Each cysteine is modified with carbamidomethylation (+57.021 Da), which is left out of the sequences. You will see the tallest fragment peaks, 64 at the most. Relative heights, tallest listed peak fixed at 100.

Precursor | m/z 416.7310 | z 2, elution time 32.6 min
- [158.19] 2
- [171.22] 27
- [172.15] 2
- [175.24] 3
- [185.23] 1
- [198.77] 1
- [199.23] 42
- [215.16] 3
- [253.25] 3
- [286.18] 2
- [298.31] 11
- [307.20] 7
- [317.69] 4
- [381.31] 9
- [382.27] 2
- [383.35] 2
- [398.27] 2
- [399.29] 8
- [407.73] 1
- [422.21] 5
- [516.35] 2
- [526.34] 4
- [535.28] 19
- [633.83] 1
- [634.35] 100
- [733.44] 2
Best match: VVVIDCK (0.99)
Mods: only the fixed ones
Formula: C36H65N9O11S
Calculated monoisotopic mass: 831.4524 Da
Error: -6.0 ppm
Share of listed intensity explained: 83%
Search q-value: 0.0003
Organism: Prymnesium parvum
Precursor neutral mass: 831.447 Da
Assigned peaks: 307.20 y_2, 422.21 y_3, 535.28 y_4, 634.35 y_5, 317.69 y_5^2, 733.44 y_6, 199.23 b_2, 298.31 b_3, 526.34 b_5, 171.22 a_2

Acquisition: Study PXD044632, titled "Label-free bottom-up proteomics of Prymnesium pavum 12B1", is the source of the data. The sample under study is from Prymnesium parvum. Experimental condition: strain: 12B1; material: lyophilized cell pellet; extract: tryptic peptides (urea/SDS lysate). Digested with trypsin. How were the spectra acquired? On Orbitrap Fusion, using CID. Fragment masses are of low resolution, good to about 0.5 m/z.